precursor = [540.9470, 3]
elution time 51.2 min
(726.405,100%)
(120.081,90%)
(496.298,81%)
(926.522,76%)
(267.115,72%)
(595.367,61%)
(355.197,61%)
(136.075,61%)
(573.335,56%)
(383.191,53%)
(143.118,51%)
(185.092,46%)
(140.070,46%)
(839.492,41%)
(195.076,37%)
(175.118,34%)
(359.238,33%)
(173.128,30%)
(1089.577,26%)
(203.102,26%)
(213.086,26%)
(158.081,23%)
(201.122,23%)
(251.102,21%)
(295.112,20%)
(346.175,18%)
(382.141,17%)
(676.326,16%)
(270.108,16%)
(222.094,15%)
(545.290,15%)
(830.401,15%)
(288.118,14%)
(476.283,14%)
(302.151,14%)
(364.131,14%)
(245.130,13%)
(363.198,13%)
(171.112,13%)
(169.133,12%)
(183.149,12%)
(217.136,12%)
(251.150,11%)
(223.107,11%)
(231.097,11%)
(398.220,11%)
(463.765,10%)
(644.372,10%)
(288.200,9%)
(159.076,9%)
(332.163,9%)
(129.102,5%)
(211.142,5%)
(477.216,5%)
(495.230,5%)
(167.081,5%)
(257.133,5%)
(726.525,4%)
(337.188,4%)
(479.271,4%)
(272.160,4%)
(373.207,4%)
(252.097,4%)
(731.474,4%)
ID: ETGLMYSIMVHALR - 99%
Elemental formula: C71H117N19O20S2 | Calculated mass: 1619.8164 Da | Error: +1.7 ppm | Taxon: Homo sapiens | Order not fixed by the main ion series: E1-T2, L4-M5
Peak assignments: y(1) at 175.12 | y(2) at 288.20 | y(3) at 359.24 | y(4) at 496.30 | y(5) at 595.37 | y(6) at 726.41 | y(7) at 839.49 | y(8) at 926.52 | y(8)++ at 463.77 | y(9) at 1089.58 | y(9)++ at 545.29 | b(2) at 231.10 | b(3) at 288.12 | y(4)-NH3 at 479.27 | y(6)-NH3++ at 355.20 | b(2)-H2O at 213.09 | b(3)-H2O at 270.11 | b(4)-H2O at 383.19 | a(2) at 203.10 | internal GL-CO at 143.12 | internal TG at 159.08 | internal GL at 171.11 | internal SI-CO at 173.13 | internal SI at 201.12 | internal LM-CO at 217.14 | internal YS-CO at 223.11 | internal LM at 245.13 | internal YS at 251.10 | internal MY-CO at 267.12 | internal TGL at 272.16 | internal MY at 295.11 | internal GLM at 302.15 | internal SIM at 332.16 | internal MYS-H2O at 364.13 | internal MYS at 382.14 | immonium Y at 136.08

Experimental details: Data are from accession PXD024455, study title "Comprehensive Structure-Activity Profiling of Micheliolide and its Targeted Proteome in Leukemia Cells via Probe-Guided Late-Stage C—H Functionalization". Organism(s): Homo sapiens. Experimental condition: strain: M9-ENL1; material: cell lysate; extract: neutravidin pull-down with biotinylated micheliolide probe. enzyme=trypsin. Mass spectrometer Q Exactive Plus, fragmentation HCD.